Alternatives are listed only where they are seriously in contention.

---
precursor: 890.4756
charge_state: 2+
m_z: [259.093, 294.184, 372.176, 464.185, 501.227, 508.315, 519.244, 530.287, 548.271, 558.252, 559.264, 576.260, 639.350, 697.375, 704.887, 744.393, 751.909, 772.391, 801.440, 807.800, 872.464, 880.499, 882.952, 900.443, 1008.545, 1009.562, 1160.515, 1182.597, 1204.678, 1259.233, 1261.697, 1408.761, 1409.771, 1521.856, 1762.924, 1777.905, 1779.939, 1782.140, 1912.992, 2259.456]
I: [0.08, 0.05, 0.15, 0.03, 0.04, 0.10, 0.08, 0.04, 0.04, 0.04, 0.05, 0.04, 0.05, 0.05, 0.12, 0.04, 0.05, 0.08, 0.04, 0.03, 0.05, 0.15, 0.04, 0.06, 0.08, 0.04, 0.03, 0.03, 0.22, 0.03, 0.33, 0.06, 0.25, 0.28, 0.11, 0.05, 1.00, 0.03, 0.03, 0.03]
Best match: EEIFGPVQQIMK[hydroxyisobutyryl]FK - 0.90
PTMs: hydroxyisobutyrylation on K12
Chemical formula: C83H130N18O23S
Monoisotopic mass: 1778.9277 Da
Precursor mass error: +5.0 ppm
Bond coverage: 9 of 13
Measured neutral mass: 1778.937 Da
Residues whose order the peaks leave open: P6-V7, Q9-I10, F13-K14
Peak assignments:
294.184 y2 +FK
508.315 y3 +K[hydroxyisobutyryl]
639.350 y4 +M
880.499 y6 +QI
1008.545 y7 +Q
1204.678 y9 +PV
1261.697 y10 +G
1408.761 y11 +F
704.887 y11^2
1521.856 y12 +I
259.093 b2 +EE
372.176 b3 +I
519.244 b4 +F
576.260 b5 +G
772.391 b7 +PV
900.443 b8 +Q
501.227 b4-H2O
558.252 b5-H2O
548.271 a5
744.393 a7
1779.939 parent
697.375 internal PVQQIM

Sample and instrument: Taxon: Mus musculus. Recorded for this sample: material: kidney. Protease: trypsin. Analysis was carried out on timsTOF Pro. These are deconvoluted peaks, so an ion of higher charge, the precursor included, can appear at its 1+ m/z.